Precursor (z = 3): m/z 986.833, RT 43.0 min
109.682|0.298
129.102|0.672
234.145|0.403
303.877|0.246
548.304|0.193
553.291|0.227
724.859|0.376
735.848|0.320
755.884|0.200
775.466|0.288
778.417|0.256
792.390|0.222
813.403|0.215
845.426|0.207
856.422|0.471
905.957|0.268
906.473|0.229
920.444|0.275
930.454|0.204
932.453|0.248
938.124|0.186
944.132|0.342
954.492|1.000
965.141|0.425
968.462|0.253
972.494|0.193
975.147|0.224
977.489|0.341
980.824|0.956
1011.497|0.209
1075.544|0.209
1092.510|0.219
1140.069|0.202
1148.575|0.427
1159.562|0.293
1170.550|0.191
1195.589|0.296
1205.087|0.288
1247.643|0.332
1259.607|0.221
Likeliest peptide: KALQEAHQQALDDLQVEEDKVNSLSK with a sodium ion in place of a proton (+21.982 Da) (unlocalised)
Estimated confidence: fairly confident
From protein: Myosin-6 (MYH6, P13533) | Precursor neutral mass: 2957.477 Da
Peak assignments:
  129.102 y1-18
  234.145 y2
  548.304 y5
  553.291 b10(2+)
  735.848 b13(2+)
  775.466 y7
  778.417 b7
  792.390 b14(2+)
  813.403 y14(2+)
  856.422 b15(2+)
  905.957 b16(2+)
  906.473 b8
  944.132 y25(3+)
  980.824 p-18(3+)
  1092.510 b19(2+)
  1148.575 y10
  1159.562 y20(2+)
  1247.643 y11
  1259.607 y22(2+)

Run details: Species of origin: Homo sapiens. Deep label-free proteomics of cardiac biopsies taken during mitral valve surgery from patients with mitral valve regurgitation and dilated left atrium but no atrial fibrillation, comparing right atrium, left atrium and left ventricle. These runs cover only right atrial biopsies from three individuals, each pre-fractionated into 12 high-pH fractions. Protein cleavage by trypsin. Fragmentation was carried out by HCD, with Q Exactive as the instrument.